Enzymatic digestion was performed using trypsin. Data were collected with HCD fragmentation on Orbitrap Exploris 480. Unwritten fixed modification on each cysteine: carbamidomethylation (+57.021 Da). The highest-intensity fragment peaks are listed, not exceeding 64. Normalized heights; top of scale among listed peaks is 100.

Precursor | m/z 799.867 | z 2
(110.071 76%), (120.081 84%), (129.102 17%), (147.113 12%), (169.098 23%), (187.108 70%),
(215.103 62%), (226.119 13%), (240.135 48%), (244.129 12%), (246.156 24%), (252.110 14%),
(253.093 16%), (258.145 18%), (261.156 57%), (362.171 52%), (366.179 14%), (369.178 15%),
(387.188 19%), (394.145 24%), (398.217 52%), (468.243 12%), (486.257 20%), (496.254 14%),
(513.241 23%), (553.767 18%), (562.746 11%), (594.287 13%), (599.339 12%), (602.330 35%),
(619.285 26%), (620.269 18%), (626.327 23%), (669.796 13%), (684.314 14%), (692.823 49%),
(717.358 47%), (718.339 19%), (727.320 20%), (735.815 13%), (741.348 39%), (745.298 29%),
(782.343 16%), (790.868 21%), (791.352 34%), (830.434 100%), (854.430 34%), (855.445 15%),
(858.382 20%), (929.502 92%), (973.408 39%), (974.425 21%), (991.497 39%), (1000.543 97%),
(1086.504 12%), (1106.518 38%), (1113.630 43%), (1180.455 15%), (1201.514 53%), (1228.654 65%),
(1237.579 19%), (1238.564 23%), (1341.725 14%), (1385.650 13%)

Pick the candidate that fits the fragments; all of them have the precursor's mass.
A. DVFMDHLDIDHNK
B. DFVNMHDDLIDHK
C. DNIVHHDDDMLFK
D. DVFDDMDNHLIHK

A
Ion types: b and y; matched: 22 for A, 4 for B, 1 for C and 6 for D.

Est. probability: 99%
Peak labels:
147.113: y1+
261.156: y2+
398.217: y3+
513.241: y4+
626.327: y5+
741.348: y6+
854.430: y7+
991.497: y8+
496.254: y8++
1106.518: y9+
553.767: y9++
1237.579: y10+
619.285: y10++
692.823: y11++
215.103: b2+
362.171: b3+
745.298: b6+
858.382: b7+
973.408: b8+
1086.504: b9+
1201.514: b10+
669.796: b11++
129.102: y1-H2O+
244.129: y2-NH3+
684.314: y11-NH3++
187.108: a2+
790.868: parent-H2O++
791.352: parent-NH3++
252.110: int. HN
253.093: int. DH
366.179: int. DHL
394.145: int. FMD
110.071: imm(H)
120.081: imm(F)